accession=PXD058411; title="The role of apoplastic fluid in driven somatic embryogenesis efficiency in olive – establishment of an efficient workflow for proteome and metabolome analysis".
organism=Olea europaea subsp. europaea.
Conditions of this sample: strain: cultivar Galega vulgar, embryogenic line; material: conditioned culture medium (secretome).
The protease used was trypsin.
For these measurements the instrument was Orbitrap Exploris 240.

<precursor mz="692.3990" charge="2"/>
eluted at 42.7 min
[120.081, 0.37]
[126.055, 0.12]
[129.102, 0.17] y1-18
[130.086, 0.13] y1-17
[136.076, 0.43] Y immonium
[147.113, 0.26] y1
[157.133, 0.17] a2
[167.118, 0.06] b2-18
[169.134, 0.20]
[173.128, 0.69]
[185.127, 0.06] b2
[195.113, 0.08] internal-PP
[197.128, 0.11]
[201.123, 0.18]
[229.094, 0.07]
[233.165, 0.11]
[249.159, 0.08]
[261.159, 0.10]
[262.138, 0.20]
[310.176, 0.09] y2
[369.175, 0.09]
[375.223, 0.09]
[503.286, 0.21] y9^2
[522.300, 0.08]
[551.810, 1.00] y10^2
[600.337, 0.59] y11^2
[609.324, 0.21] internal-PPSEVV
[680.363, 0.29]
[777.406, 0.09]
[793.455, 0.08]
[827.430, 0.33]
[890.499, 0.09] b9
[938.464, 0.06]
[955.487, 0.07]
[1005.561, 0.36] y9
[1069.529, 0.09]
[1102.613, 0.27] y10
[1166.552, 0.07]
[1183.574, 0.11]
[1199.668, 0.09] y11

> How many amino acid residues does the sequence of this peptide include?
The peptide has 13 residues.

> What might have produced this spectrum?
{"ALPPPSEVVALYK": "near certain"}

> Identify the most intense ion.
At m/z 551.810 the ion is y10^2, which denotes the last 10 residues (PPSEVVALYK), charge 2+.